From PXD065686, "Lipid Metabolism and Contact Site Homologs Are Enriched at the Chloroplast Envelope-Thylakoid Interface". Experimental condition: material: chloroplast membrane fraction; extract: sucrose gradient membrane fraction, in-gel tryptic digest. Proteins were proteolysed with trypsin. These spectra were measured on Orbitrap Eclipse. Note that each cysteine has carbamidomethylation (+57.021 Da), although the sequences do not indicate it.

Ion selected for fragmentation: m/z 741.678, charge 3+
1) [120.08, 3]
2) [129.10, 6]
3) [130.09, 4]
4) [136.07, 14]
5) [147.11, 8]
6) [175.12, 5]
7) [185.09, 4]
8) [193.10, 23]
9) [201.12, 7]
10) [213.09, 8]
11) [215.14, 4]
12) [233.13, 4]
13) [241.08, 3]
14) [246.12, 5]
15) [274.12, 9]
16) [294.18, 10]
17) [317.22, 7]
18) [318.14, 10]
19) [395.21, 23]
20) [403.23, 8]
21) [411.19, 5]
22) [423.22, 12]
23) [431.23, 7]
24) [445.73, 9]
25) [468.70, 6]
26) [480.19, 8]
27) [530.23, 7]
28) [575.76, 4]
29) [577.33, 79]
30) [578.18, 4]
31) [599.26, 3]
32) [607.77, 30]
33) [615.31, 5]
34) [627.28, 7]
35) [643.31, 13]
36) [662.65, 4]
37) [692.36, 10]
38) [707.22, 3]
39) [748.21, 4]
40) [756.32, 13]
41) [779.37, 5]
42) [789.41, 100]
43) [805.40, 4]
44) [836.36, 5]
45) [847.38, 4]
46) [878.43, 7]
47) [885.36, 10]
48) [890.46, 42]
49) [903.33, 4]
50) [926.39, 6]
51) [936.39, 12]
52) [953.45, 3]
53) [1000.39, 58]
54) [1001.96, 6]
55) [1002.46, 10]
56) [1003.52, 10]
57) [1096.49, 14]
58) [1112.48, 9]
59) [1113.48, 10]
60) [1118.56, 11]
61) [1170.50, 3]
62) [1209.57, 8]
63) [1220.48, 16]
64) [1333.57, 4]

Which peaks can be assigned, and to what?
147.11: y1+ +K, 317.22: y3+ +GI, 577.33: y5+ +PY, 692.36: y6+ +D, 789.41: y7+ +P, 395.21: y7++, 890.46: y8+ +T, 445.73: y8++, 1118.56: y10+ +DI, 953.45: y17++, 1001.96: y18++ +P, 318.14: b3+ +GYP, 643.31: b6+ +PVE, 1220.48: b11+, 1333.57: b12+ +I, 129.10: y1-H2O+, 130.09: y1-NH3+, 615.31: y11-H2O++, 193.10: a2+, 185.09: internal-PD-CO, 213.09: internal-PD, 215.14: internal-IT, 294.18: internal-PPV, 411.19: internal-TPDP, 423.22: internal-PPVE, 431.23: internal-PYGI, 530.23: internal-PVEGM[Oxidation], 627.28: internal-PPVEGM[Oxidation], 136.07: imm(Y), 1002.46: y18++ iso1

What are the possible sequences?
GYPPVEGM[Oxidation]EEDITPDPYGIK - confident

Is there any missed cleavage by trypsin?
Count: 0.

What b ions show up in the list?
b3, b6, b11 and b12.

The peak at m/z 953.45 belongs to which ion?
At m/z 953.45: y17++, corresponding to the last 17 residues (PVEGMEEDITPDPYGIK), charge 2+.

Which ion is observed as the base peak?
Peak m/z 789.41 -> y7+: the last 7 residues (PDPYGIK), charge 1+.